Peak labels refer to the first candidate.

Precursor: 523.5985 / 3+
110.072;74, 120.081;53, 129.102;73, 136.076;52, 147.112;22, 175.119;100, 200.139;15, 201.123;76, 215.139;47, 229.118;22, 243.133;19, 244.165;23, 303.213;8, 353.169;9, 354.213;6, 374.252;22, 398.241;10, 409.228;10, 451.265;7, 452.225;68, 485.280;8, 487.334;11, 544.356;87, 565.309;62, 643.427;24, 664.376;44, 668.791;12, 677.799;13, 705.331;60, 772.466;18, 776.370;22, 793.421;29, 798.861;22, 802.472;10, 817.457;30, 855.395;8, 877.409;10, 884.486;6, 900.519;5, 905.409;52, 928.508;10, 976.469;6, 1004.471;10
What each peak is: {"175.119": "y1", "452.225": "y3", "565.309": "y4", "664.376": "y5", "793.421": "y6", "705.331": "b6", "353.169": "b6 2+", "776.370": "b7", "905.409": "b8", "1004.471": "b9", "201.123": "int(EV-CO)", "229.118": "int(EV)", "120.081": "imm. F", "136.076": "imm. Y"}
Candidate: TRAFNDAEVLYNR 0.99
Modified residues: none | Calculated mass: 1567.7743 Da | Precursor mass error: -0.4 ppm | From protein: Structural maintenance of chromosomes protein 6 (Smc6, Q924W5) | Neutral mass: 1567.774 Da
Further peaks fit a co-eluting peptide: LEEGHSSAVAAHYNELQEVGLAKR/5 at m/z 522.47, with b2 243.133, y2 303.213, y3 374.252, y4 487.334, y5 544.356, y6 643.427, y7 772.466

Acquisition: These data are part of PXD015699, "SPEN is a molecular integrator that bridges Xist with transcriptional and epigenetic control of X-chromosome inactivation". The analysed material came from Mus musculus. The sample: material: nuclear extract; extract: GFP-trap immunoprecipitate. Proteolysis was carried out with trypsin. Fragmentation: HCD; instrument: Q Exactive HF-X.